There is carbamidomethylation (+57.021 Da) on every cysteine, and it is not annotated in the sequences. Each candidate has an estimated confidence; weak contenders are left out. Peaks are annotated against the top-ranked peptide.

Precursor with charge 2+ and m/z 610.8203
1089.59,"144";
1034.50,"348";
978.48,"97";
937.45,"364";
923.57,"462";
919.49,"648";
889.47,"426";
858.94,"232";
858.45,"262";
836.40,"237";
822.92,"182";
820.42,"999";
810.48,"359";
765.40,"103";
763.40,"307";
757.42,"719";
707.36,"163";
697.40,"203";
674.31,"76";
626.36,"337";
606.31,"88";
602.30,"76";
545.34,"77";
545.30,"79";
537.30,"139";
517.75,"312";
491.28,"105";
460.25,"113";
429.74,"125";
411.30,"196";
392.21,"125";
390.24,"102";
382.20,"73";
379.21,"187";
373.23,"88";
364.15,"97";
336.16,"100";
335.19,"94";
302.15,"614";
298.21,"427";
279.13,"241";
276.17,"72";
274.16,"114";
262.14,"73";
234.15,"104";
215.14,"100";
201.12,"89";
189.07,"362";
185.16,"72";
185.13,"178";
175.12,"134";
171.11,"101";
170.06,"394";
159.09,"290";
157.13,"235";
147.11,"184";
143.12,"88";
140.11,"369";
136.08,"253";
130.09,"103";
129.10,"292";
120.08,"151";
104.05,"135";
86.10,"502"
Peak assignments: imm(L/I) at 86.10, imm(M) at 104.05, imm(F) at 120.08, y1-H2O at 129.10, y1-NH3 at 130.09, y1 at 147.11, b2 at 189.07, y2 at 262.14, a3 at 274.16, b3 at 302.15, y6++ at 382.20, y3 at 390.24, y8++ at 460.25, y4 at 537.30, y10++ at 545.30, y6 at 763.40, y7 at 820.42, y8 at 919.49, y10 at 1089.59
First choice: MGIVGPEFKDK
Probability: 99%
Modifications: none | Molecular formula: C55H89N13O16S | Calculated mass: 1219.6271 Da | Share of listed intensity explained: 35% | Backbone bonds with an ion: 9 of 10 | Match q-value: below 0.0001
Probably co-isolated: WPTETDVSSAK, charge 2, m/z 610.79; its peaks: y4 at 392.21, y5 at 491.28, y6 at 606.31, y7 at 707.36, y8 at 836.40, y9 at 937.45, y10 at 1034.50

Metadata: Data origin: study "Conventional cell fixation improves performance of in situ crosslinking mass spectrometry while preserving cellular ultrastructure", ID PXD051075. The study's record names Escherichia coli and Homo sapiens. Recorded for this sample: strain: A549; material: cells; treatment: 4% formaldehyde fixation; dose: 1 mM labeling reagent; time: 30 min labeling; medium: Ham's F-12K with 10% FBS. The sample was digested using trypsin. The measurements used Orbitrap Eclipse as the mass spectrometer and HCD for fragmentation.